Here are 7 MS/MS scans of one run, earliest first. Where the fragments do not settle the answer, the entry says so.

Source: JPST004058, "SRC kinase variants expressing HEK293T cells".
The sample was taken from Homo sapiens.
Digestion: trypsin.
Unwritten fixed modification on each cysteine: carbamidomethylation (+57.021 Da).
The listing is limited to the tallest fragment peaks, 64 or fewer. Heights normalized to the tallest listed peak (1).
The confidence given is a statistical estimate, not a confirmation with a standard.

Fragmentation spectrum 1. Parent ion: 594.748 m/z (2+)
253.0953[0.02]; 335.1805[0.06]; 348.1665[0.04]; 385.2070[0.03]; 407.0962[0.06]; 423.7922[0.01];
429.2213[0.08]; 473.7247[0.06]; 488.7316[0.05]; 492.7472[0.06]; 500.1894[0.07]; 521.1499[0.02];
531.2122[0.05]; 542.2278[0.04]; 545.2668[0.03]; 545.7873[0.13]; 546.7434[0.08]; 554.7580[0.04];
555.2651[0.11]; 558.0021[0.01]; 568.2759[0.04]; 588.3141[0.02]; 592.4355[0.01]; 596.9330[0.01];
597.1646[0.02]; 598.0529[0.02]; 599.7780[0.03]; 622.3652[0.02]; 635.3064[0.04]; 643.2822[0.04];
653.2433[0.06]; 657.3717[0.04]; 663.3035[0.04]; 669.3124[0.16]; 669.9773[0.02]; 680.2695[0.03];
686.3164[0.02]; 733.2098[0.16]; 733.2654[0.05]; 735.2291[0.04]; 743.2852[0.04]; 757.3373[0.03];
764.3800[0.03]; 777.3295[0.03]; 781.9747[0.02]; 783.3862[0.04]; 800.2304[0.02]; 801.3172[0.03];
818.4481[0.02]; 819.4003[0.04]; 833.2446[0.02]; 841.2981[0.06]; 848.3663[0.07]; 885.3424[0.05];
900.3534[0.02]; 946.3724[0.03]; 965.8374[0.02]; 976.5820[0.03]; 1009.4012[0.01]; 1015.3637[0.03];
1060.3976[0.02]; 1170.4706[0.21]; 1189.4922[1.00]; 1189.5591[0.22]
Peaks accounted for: 555.2651 y4; 669.3124 y5 +N; 407.0962 b2 +YY[Phospho]; 885.3424 b6; 764.3800 y6-18
Proposed peptide: YY[Phospho]INHNER (confidence 0.50) / Y[Phospho]YINHNER (confidence 0.35)
The peaks do not settle the modification site.

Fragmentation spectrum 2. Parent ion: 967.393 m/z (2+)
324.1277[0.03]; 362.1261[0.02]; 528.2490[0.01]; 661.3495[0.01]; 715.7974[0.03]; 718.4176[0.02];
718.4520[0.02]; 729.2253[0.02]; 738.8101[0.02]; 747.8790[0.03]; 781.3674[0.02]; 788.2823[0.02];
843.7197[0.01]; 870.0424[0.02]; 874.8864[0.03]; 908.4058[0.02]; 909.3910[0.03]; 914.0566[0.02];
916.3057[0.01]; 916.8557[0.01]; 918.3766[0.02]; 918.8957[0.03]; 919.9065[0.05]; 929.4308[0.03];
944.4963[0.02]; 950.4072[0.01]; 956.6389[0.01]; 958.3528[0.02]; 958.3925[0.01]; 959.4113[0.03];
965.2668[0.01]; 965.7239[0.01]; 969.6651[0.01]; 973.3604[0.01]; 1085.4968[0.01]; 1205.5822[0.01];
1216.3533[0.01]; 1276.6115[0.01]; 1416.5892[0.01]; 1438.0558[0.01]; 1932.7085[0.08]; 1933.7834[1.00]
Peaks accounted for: 718.4176 y7; 1205.5822 y12; 781.3674 y16(2+); 729.2253 b6; 1216.3533 b11; 944.4963 y9-18; 958.3925 precursor-18(2+); 1933.7834 precursor
Proposed peptide: Y[Phospho]ESGPDGGEEDGTGSLKR (confidence 0.40) / YES[Phospho]GPDGGEEDGTGSLKR (confidence 0.15) / other (confidence 0.45)
The peaks do not settle the modification site.

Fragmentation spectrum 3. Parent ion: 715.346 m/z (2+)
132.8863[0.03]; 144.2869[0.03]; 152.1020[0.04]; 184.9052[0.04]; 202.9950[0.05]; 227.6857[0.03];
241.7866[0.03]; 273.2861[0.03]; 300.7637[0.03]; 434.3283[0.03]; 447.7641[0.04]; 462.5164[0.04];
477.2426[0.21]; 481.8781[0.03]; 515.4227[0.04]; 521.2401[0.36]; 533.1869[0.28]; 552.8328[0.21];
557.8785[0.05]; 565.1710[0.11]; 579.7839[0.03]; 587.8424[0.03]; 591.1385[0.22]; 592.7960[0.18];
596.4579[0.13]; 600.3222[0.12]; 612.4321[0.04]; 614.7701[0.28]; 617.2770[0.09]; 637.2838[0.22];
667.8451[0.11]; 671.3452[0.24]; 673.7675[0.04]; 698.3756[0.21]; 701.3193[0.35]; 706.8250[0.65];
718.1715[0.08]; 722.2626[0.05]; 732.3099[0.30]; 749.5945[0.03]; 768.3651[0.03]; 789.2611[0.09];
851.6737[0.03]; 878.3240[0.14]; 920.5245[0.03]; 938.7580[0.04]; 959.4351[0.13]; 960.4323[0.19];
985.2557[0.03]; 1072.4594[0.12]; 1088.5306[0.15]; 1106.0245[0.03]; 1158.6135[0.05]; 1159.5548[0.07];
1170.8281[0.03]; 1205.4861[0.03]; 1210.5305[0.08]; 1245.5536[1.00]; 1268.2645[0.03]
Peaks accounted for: 732.3099 y5; 959.4351 y7 +QV; 1245.5536 y10 +SAQ; 698.3756 b7; 614.7701 y10-17(2+); 706.8250 precursor-17(2+)
Proposed peptide: AISAQQVY[Phospho]GEKR (confidence 0.80) / other (confidence 0.20)

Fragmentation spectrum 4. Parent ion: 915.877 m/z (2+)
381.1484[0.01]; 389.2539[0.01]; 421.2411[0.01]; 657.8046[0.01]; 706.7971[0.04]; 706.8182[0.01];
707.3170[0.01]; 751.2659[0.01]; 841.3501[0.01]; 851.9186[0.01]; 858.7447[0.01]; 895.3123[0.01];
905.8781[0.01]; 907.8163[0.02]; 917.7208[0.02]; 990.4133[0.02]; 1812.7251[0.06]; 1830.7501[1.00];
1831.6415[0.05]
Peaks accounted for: 389.2539 y3 +ITR; 990.4133 y7; 841.3501 b9; 1830.7501 precursor
Proposed peptide: GAHSQGESSPCTY[Phospho]ITR (confidence 0.30) / GAHSQGESSPCT[Phospho]YITR (confidence 0.25) / other (confidence 0.45)
The peaks do not settle the modification site.

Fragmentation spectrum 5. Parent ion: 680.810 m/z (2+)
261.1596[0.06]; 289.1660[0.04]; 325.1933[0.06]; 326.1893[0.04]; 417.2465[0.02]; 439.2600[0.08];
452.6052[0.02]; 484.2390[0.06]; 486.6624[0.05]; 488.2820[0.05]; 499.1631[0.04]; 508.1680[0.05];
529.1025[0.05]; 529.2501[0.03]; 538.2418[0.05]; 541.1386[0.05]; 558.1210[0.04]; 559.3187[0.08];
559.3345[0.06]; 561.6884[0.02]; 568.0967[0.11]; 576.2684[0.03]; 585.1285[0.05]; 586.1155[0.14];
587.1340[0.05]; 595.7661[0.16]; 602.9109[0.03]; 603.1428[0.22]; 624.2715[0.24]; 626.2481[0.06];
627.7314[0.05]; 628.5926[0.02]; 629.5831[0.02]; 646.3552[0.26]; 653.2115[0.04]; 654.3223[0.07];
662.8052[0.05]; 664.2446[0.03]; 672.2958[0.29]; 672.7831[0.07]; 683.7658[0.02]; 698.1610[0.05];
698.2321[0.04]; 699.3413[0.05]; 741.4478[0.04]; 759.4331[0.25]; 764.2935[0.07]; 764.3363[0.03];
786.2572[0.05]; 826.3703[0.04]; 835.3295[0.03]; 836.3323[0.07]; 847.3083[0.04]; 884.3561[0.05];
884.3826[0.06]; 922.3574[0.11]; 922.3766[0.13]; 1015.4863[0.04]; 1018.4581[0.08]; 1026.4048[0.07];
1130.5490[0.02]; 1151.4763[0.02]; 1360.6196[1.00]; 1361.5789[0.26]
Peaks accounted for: 764.2935 y6; 835.3295 y7 +A; 922.3574 y8 +S; 624.2715 y11(2+) +PDI; 439.2600 b4; 672.2958 precursor-17(2+)
Proposed peptide: LPDISATY[Phospho]ASSR (confidence 0.65) / LPDISATYAS[Phospho]SR (confidence 0.10) / LPDISATYASS[Phospho]R (confidence 0.10) / other (confidence 0.15)
The peaks do not settle the modification site.

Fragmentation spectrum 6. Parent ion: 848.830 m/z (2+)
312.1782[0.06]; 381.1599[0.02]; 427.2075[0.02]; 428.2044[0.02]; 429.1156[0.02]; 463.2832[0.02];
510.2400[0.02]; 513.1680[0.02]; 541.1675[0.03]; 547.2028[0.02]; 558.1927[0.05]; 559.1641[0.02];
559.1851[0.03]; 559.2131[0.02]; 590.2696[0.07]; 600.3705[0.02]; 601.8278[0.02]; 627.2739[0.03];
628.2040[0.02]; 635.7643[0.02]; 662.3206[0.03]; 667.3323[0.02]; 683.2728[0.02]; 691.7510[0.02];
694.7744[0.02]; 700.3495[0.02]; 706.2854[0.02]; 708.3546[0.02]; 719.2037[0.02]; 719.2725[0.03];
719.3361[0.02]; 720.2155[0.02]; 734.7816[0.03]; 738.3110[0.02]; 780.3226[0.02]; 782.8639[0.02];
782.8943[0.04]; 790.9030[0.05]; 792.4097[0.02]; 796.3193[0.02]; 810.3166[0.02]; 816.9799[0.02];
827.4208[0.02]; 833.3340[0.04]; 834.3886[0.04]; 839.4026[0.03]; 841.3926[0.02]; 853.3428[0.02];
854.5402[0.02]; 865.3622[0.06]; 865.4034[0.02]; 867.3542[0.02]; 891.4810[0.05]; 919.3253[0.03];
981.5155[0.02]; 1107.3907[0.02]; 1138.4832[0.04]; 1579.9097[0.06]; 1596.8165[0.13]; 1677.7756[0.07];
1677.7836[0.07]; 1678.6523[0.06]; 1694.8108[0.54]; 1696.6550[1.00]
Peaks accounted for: 312.1782 y2 +HR; 427.2075 y3 +D; 590.2696 y4 +Y; 865.3622 y7 +SGM; 1138.4832 y9 +CL; 734.7816 y11(2+) +SY[Phospho]; 559.1851 b4; 719.2037 b5 +C; 919.3253 b7 +LS; 1107.3907 b9 +GM; 381.1599 y6-17(2+); 541.1675 b4-18; 1696.6550 precursor
Proposed peptide: DLSY[Phospho]CLSGMYDHR (confidence 0.90)
Mods: phosphorylation on Y4
Elemental formula: C68H102N19O26PS2

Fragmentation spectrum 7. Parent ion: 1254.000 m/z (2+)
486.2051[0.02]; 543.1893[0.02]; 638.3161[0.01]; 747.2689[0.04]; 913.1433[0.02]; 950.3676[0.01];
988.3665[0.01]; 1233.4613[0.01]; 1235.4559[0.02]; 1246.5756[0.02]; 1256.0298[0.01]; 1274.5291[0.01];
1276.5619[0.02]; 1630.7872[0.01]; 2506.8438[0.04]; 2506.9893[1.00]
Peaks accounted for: 1274.5291 y10; 747.2689 b7; 1233.4613 b11; 543.1893 b5-18; 2506.9893 precursor
Proposed peptide: EGNEMEGEELDPLDAY[Phospho]MEEVK (confidence 0.60) / other (confidence 0.40)